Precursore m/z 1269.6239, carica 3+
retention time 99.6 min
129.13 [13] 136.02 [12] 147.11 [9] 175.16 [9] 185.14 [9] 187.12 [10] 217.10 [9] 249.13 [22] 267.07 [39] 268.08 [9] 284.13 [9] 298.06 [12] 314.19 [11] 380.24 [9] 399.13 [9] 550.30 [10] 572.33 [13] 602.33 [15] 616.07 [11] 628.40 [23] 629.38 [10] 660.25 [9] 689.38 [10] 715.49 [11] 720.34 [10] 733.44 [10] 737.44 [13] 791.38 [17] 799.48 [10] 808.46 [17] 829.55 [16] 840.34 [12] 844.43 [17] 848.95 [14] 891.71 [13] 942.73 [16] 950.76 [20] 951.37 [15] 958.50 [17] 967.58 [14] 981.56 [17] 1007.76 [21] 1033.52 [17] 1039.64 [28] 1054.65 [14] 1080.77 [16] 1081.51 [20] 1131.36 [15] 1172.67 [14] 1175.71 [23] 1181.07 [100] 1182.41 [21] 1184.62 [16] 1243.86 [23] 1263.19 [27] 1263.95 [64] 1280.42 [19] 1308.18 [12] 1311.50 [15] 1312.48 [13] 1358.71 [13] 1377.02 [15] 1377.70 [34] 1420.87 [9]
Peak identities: 175.16 [y1+ +R] | 602.33 [y5+] | 715.49 [y6+ +L] | 844.43 [y7+ +E] | 572.33 [y9++ +WL] | 616.07 [y10++ +S] | 1358.71 [y11+ +Q] | 1420.87 [y25++] | 1181.07 [y32+++] | 267.07 [b2+ +EH] | 550.30 [b5+ +PVS] | 799.48 [b15++] | 848.95 [b16++ +V] | 249.13 [b2-H2O+] | 136.02 [immonium Y]
Best hit: EHPVSGPYVEGLSMNVVSSYSDIQSWLELGNKQR selected as M+1
Reliability: fairly high
Alternative assignments: none
Modified residues: none | Molecular formula: C167H257N45O55S | Calculated monoisotopic mass: 3804.8417 Da | Share of listed intensity explained: 28% | Organism: Mus musculus | Residues whose order the peaks leave open: E1-H2, P3-S5, G6-V9, E10-N15, V17-I23, W26-L27, G30-Q33

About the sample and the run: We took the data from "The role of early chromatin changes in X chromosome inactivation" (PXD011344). The sample is from Mus musculus. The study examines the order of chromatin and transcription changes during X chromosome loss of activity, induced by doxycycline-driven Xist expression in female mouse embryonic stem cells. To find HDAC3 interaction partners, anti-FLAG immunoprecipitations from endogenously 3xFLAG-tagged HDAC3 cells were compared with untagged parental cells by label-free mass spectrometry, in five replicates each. Recorded for this sample: strain: TX1072 female embryonic stem cell line or derived clone; material: embryonic stem cell nuclear extract; extract: anti-FLAG immunoprecipitation, on-bead digest. The peptides come from proteins digested with trypsin. Acquired on Orbitrap Fusion with HCD. Low-resolution MS/MS; allow 0.5 m/z on fragment masses.